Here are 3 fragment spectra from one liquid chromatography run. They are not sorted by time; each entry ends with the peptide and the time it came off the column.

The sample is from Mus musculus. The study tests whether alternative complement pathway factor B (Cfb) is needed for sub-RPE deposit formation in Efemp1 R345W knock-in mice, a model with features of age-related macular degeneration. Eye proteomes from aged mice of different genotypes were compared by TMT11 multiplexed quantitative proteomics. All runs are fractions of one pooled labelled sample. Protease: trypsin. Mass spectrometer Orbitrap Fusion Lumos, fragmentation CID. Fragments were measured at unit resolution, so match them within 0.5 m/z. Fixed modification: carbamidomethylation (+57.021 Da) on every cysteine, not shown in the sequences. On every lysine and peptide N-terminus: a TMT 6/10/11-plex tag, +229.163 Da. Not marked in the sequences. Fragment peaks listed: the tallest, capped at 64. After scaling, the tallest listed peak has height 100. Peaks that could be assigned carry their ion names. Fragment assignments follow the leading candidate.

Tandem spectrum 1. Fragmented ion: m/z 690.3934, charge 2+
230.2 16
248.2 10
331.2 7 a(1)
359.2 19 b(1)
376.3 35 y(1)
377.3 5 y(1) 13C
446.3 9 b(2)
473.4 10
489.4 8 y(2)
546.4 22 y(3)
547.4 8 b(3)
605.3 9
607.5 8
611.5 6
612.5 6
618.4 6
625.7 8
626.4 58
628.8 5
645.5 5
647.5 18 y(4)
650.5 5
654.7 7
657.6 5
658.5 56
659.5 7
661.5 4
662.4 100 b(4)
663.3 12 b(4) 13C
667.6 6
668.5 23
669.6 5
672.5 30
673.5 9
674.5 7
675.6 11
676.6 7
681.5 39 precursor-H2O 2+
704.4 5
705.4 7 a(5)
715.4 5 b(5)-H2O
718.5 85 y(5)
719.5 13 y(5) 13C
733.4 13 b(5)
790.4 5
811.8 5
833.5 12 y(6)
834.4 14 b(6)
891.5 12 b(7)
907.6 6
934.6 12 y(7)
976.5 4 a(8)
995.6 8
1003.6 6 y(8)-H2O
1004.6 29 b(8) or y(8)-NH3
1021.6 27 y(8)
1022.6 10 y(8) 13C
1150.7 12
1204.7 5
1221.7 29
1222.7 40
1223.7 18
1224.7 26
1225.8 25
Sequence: ESTDATGLK
Probability correct: 0.99
Lower-ranked matches: none in contention
Retention time: 55.4 min

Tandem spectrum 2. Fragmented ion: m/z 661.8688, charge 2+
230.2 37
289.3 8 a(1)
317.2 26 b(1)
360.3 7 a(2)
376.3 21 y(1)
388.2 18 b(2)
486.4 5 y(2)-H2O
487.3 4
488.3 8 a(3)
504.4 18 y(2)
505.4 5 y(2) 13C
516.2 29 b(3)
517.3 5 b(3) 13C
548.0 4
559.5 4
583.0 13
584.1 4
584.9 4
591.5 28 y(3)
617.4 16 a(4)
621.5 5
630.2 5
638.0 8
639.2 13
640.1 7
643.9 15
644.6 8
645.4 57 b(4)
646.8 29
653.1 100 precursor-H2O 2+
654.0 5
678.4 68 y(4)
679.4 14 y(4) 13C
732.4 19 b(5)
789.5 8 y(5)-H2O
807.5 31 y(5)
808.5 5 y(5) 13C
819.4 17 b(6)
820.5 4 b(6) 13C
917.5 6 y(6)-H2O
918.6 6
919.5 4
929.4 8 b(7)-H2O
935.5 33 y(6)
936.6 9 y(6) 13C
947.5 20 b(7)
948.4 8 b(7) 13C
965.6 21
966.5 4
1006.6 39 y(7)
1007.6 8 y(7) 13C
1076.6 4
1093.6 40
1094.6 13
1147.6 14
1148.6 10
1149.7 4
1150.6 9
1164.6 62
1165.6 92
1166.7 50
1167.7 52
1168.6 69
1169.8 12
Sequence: SAQESSQK
Probability correct: 0.99
Lower-ranked matches: none in contention
Retention time: 12.6 min

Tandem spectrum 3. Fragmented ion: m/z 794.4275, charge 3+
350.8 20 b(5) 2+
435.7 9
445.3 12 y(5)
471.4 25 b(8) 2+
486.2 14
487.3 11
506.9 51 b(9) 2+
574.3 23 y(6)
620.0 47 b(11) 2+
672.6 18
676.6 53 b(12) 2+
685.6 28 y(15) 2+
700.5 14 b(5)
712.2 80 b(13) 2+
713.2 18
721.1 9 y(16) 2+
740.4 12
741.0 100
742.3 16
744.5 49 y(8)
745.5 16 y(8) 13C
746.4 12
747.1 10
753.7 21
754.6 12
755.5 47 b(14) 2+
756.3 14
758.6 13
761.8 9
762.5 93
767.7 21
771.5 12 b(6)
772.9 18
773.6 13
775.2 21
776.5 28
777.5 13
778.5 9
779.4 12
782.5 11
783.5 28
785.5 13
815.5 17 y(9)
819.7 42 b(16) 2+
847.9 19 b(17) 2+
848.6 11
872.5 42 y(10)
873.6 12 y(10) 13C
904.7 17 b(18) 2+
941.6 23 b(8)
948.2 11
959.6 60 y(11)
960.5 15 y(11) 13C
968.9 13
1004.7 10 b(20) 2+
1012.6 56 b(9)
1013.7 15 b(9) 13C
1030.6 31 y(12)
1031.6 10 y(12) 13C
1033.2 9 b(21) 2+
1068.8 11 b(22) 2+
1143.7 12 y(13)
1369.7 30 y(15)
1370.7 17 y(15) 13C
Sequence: RAGADAVAAPELASGAGIEAGAAR
Probability correct: 0.99
Lower-ranked matches: none in contention
Retention time: 106.4 min